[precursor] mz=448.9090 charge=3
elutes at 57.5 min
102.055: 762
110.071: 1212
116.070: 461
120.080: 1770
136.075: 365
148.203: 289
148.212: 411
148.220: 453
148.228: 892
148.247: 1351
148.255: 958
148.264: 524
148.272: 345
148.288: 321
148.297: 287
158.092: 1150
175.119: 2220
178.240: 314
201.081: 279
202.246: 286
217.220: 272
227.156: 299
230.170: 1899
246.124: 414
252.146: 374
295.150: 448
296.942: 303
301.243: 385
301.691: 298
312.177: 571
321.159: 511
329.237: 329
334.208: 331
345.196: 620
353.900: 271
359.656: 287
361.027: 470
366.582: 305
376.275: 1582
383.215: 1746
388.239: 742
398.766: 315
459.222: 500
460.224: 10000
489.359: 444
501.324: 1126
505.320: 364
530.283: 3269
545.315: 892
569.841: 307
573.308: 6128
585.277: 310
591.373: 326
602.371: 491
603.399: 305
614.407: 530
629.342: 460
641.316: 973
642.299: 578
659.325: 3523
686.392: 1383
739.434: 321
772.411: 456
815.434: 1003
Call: (tmt)-DDIIEFAHR
Confidence: 99%
Close rivals: none
Monoisotopic mass: 1343.7037 Da
Mass error: +1.1 ppm
Bonds covered: 8 of 8
From protein: protein disulfide-isomerase (TMX3, A0ABI7X3V7)
Protein positions: 188-196
Taxon: Felis catus
Residues whose order the peaks leave open: none
What each peak is:
  460.224 b2+
  573.308 b3+
  659.325 y5+
  530.283 y4+
  175.119 y1+
  230.170 cleaved tag
  120.080 imm F
  383.215 y3+
  686.392 b4+
  110.071 imm H
  158.092 y1-NH3+
  815.434 b5+
  641.316 y5-H2O+
  545.315 a3+
  102.055 imm E
  345.196 b1+
  642.299 y5-NH3+
  312.177 y2+
  321.159 y5-H2O++
  772.411 y6+
  295.150 y2-NH3+

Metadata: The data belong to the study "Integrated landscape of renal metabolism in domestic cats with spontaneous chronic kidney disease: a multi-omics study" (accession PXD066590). Taxon: Felis catus. Sample details: material: kidney medulla. Digestion enzyme: trypsin. Recorded on Orbitrap Fusion Lumos.